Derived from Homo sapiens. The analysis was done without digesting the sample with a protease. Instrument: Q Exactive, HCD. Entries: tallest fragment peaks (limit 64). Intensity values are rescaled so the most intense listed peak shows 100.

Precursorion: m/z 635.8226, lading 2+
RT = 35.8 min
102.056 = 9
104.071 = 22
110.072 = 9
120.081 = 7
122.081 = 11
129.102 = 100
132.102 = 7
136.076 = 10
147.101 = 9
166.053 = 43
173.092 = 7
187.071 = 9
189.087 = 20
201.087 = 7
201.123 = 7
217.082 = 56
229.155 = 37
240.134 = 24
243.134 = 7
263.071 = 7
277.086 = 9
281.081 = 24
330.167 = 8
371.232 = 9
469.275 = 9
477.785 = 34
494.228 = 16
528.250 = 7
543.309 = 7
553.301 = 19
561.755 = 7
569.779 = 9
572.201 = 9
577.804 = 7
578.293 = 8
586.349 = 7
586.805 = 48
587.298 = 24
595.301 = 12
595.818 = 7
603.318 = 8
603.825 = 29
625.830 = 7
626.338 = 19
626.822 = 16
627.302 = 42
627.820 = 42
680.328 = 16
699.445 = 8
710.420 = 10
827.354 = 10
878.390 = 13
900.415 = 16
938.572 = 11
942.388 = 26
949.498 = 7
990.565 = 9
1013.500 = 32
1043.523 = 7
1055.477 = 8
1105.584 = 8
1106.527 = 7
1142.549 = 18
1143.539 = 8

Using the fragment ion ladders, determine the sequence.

Neutral precursor mass: 1269.631 Da, from m/z 635.8226 at charge 2+.

y series, read from the C-terminus, starting from water plus a proton (19.018):
y1 166.053: +147.035 = M(+15.99)
y2 281.081: +115.028 = D
y4 572.201: +291.120 = a gap that could be Q + Y
y? 900.415: +328.214 = a gap, not read here
y? 1013.500: +113.085 = L/I
y? 1142.549: +129.049 = E
How far from the last y ion to MH+? 128.09 = K

With a proton (1.007) as the starting point, the b ladder from the N-terminus reads:
b? 371.232: +370.225 = a gap, not read here
b? 586.349: +215.117 = a gap that could be K + S
b? 699.445: +113.096 = L/I
b? 990.565: +291.120 = a gap that could be Q + Y
b? 1105.584: +115.019 = D
From the final b ion to the whole peptide (MH+ minus water): 147.04 = M(+15.99)

What the steps support is KEL<gap 215.117>L<gap 291.120>DM(ox); they leave the rest open. Read L as L or I.

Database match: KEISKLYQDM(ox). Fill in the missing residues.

The gap of 215.117 is SK, calculated 215.127.
The gap of 291.120 is YQ, calculated 291.122.
Total: 1269.627 Da calculated, 1269.631 Da from the precursor.

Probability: 0.99
What each peak is: y2-CH4SO (217.082) | y1 (166.053) | p-NH3^2+ (627.302) | y8 (1013.500) | p-CH4SO^2+ (603.825) | y2 (281.081) | b2-H2O (240.134) | b9^2+ (553.301) | y9 (1142.549) | p-H2O^2+ (626.822) | y7 (900.415) | Imm-Y (136.076) | b3 (371.232) | y4 (572.201) | b8 (990.565) | Imm-E (102.056) | int. EIS (330.167) | b9 (1105.584) | b6 (699.445) | b5 (586.349) | y2-H2O (263.071) | y8-CH4SO (949.498)